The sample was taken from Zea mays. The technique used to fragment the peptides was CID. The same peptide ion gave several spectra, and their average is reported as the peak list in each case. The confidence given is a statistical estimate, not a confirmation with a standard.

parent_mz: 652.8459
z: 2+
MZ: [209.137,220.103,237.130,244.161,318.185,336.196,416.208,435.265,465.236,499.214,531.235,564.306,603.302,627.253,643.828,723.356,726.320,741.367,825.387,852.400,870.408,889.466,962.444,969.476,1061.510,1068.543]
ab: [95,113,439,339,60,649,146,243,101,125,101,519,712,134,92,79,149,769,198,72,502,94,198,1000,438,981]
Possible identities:
#1 VHVVEPLDGDPK, probability 0.99
Modified residues: none | Calculated monoisotopic mass: 1303.6772 Da | Matched intensity: 89% | Bond coverage: 8 of 11
Assigned peaks:
y2: 244.161
y4: 416.208
y5: 531.235
y7: 741.367
y8: 870.408
y9: 969.476
y10: 1068.543
y11++: 603.302
b2: 237.130
b3: 336.196
b4: 435.265
b5: 564.306
b8: 889.466
b10: 1061.510
y7-H2O: 723.356
y8-H2O: 852.400
b3-H2O: 318.185
a2: 209.137
parent-H2O++: 643.828
int(HVVE): 465.236